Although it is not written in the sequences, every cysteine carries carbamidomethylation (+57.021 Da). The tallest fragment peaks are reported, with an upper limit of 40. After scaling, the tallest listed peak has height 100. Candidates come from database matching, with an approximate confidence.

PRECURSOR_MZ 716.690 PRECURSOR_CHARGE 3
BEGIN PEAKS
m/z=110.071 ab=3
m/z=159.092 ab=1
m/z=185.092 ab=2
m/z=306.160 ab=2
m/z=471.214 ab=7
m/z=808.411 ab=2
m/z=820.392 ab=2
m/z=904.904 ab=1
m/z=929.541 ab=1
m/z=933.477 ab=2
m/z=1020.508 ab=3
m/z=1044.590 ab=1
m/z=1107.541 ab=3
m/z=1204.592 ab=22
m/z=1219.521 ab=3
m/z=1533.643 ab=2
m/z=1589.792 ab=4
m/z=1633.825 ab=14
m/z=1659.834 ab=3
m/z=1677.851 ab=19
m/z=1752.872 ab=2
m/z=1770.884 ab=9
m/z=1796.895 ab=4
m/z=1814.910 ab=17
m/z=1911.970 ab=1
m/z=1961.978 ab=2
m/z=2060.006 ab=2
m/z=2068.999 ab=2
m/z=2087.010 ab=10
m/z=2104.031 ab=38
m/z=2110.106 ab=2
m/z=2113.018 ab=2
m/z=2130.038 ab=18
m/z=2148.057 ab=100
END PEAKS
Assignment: WFHPNITGVEAENLLLTR, carrying a calcium ion in place of two protons (+37.947 Da) at an undetermined site
Match probability: 0.40
Measured neutral mass: 2147.048 Da
Fragment annotation:
  110.071 immonium H
  159.092 immonium W
  306.160 a_2
  471.214 b_3
  929.541 y_8
  1219.521 b_10
  1533.643 b_13
  1659.834 y_15-18
  1677.851 y_15
  1796.895 y_16-18
  1814.910 y_16
  1961.978 y_17
  2148.057 precursor

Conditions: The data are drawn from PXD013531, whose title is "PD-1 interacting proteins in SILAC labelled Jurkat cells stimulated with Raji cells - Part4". Sample organism: Homo sapiens. Digestion protease: trypsin. MS used: Orbitrap Fusion Lumos. Multiply charged fragments may be listed at their singly charged m/z, since the data were charge-deconvoluted.